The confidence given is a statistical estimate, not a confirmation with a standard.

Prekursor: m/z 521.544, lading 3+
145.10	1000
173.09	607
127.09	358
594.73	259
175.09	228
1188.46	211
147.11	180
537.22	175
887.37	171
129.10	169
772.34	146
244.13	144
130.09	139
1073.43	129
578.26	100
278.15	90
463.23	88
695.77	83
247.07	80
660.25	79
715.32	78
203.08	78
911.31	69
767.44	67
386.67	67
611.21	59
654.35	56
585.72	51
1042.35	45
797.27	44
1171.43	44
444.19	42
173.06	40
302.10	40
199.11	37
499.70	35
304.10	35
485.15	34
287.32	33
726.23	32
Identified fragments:
  147.11 y1
  278.15 y2
  463.23 y4
  578.26 y5
  715.32 y6
  772.34 y7
  386.67 y7^2
  887.37 y8
  444.19 y8^2
  1073.43 y10
  537.22 y10^2
  1188.46 y11
  594.73 y11^2
  660.25 y12^2
  695.77 y13^2
  173.09 b2
  244.13 b3
  1171.43 b12
  129.10 y1-H2O
  130.09 y1-NH3
  499.70 y9-H2O^2
  585.72 y11-H2O^2
  145.10 a2
  173.06 int DG
  175.09 int AM-CO
  203.08 int AM
  247.07 int MD
  302.10 int DGE
  304.10 int MDG
Candidate: TAAMDGEDGHDANMK
Estimated confidence: 0.99
Elemental formula: C60H95N19O26S2
Calculated mass: 1561.6137 Da
Intensity explained: 85%
Bond coverage: 12 of 14
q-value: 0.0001
Stretches of unproven order: T1-A2, G6-E7

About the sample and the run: This one is from Marchantia polymorpha. Cleaved with trypsin. Data were collected with HCD fragmentation on Orbitrap Exploris 480.